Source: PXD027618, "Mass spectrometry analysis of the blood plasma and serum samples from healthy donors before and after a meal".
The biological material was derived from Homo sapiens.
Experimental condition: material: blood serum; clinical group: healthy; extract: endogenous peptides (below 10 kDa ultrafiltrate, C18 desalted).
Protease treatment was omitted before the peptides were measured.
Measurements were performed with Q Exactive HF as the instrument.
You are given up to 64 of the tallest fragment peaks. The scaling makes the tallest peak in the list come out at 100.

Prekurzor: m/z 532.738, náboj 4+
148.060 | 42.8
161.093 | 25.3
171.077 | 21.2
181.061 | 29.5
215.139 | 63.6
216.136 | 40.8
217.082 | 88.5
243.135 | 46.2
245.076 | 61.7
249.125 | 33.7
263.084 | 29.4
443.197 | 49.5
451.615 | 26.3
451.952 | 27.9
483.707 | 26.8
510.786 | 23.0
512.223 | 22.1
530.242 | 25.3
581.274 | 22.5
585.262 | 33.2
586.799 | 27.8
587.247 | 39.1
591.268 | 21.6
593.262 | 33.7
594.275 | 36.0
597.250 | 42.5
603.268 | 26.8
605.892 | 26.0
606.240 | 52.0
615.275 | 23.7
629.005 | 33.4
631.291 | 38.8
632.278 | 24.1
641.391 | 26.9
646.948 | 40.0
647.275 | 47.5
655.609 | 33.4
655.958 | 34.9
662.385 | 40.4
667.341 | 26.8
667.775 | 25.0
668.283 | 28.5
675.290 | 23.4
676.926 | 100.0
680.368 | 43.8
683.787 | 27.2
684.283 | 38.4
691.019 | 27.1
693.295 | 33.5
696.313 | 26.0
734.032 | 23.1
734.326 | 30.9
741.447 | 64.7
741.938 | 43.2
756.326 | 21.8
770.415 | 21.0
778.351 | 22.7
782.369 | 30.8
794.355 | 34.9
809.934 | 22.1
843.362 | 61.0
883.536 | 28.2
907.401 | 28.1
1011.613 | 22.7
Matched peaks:
148.060 → y1
245.076 → y2-H2O
263.084 → y2
585.262 → y10-H2O^2
593.262 → y5
594.275 → y10^2
675.290 → b6-H2O
693.295 → b6
756.326 → y6
794.355 → b7
843.362 → y7
Assignment: YNRGDSTFESKSYKMADE (0.90)
PTMs: none
Theoretical neutral mass: 2126.9215 Da
Backbone bonds with an ion: 8 of 17
Source protein: Fibrinogen alpha chain (FGA, P02671)
Taxon: Homo sapiens
Precursor neutral mass: 2126.923 Da
Stretches of unproven order: Y1-S6, E9-K11, K14-A16